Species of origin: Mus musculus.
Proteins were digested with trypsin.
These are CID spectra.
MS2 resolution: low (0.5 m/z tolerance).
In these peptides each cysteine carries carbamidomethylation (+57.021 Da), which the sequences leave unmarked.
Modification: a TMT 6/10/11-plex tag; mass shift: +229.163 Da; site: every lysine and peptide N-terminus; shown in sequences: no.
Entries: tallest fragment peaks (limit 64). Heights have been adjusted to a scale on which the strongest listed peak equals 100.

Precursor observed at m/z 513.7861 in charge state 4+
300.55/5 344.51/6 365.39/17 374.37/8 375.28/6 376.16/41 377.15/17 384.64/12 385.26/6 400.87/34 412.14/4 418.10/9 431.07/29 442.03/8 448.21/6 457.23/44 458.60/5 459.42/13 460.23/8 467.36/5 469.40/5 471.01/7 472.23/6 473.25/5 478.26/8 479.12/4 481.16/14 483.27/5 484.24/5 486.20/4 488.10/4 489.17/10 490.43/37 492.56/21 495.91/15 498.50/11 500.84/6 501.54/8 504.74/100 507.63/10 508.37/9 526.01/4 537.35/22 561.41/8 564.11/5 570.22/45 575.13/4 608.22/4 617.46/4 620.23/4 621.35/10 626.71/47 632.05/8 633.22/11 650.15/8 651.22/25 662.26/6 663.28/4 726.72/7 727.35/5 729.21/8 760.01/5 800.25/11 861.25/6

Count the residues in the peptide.
It has 14 residues.

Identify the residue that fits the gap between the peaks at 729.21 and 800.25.
Between the peaks lies a gap of 71.04, matching alanine (A), for which the residue mass is 71.04.

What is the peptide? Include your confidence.
1. ELQEALCPNPPPTK (prob. 99%)

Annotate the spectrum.
- y1, 376.16
- b5++, 400.87
- b6++, 457.23
- y7++, 490.43
- b7++, 537.35
- y8++, 570.22
- y9++, 626.71
- b4, 729.21
- b5, 800.25

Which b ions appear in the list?
b4, b5, b6 and b7.

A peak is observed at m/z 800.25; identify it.
m/z: 800.25 | Ion: b5 | Description: the first 5 residues (ELQEA), charge 1+

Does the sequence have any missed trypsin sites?
None were missed.